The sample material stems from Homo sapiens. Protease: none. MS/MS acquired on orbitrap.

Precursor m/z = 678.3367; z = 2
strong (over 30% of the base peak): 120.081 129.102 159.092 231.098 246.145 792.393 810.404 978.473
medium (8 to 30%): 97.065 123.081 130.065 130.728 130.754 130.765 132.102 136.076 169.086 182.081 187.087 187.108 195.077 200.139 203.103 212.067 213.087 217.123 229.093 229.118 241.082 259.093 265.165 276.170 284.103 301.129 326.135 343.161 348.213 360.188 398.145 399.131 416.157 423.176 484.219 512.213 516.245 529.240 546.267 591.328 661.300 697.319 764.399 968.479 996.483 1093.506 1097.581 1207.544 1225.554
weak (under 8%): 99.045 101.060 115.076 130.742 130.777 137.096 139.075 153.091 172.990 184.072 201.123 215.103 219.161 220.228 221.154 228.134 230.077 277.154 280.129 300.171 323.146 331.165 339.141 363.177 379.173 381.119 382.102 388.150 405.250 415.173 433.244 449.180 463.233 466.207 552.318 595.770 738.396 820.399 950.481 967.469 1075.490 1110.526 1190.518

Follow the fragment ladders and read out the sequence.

The uncharged mass of the precursor at m/z 678.3367 (2+) is 1354.659 Da.

Start at 19.018 (water plus a proton) and follow the y series from the C-terminus:
y1 132.102: +113.084 = L/I
y2 246.145: +114.043 = N
y3 360.188: +114.043 = N
y4 546.267: +186.079 = W
y ion 1097.581: +551.314 = a stretch that the mass alone does not identify
MH+ - last y ion: 258.09 = a mass that would fit E + E

Stepping through the b ions from the N-terminus, beginning from a proton (1.007):
b2 259.093: +258.086 = a mass that would fit E + E
b ion 697.319: +438.226 = a stretch that the mass alone does not identify
b ion 810.404: +113.085 = L/I
b ion 996.483: +186.079 = W
b ion 1110.526: +114.043 = N
Mass difference, last b ion to MH+ minus H2O: 227.13 = a gap consistent with A + R, or L/I + N, or Q + V

What the steps support is (258.086 Da)(438.226 Da)LWNNL; they leave the rest open. Mass does not tell L from I, so L stands for either.

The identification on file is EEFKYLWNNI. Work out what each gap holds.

EE weighs 258.085, for the gap of 258.086.
FKY weighs 438.227, for the gap of 438.226.
Its calculated mass is 1354.656 Da, and the precursor gives 1354.659.

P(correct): 99%
Fragment assignments:
imm F	120.081
y1	132.102
imm Y	136.076
imm W	159.092
y2-H2O	228.134
NN internal	229.093
y2-NH3	229.118
a2	231.098
b2-H2O	241.082
y2	246.145
b2	259.093
FK internal	276.170
YL internal	277.154
LW internal	300.171
WN internal	301.129
y3-NH3	343.161
y3	360.188
b3-H2O	388.150
KYL internal	405.250
WNN internal	415.173
YLW internal	463.233
b4-H2O	516.245
y4-NH3	529.240
y4	546.267
FKYL internal	552.318
KYLW internal	591.328
b5	697.319
b6-H2O	792.393
b6	810.404
b7-H2O	978.473
b7	996.483
b8-NH3	1093.506
y8	1097.581
b8	1110.526
b9-NH3	1207.544